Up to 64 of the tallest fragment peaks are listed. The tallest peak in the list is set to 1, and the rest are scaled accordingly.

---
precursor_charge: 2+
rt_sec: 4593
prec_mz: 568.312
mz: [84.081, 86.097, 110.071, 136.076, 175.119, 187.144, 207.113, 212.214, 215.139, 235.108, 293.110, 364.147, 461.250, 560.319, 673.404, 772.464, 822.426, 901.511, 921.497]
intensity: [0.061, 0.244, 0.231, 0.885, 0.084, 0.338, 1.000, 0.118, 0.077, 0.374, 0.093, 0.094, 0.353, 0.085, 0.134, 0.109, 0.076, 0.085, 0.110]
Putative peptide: AYEVLVWQK, 99%
Modified residues: none
Molecular formula: C55H82N12O14
Theoretical neutral mass: 1134.6073 Da
Explained intensity: 77%
Bonds covered: 5 of 8
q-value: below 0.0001
Stretches of unproven order: A1-Y2, W7-K9
Peaks accounted for:
- imm(K-NH3), 84.081
- imm(L/I), 86.097
- imm(Y), 136.076
- a2, 207.113
- b2, 235.108
- int(YE), 293.110
- b3, 364.147
- y3, 461.250
- y4, 560.319
- y5, 673.404
- y6, 772.464
- y7, 901.511

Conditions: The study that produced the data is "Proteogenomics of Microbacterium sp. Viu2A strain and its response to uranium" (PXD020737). Species: Microbacterium sp. The sample: strain: Viu2A. Protein cleavage by trypsin. Which instrument? Q Exactive HF.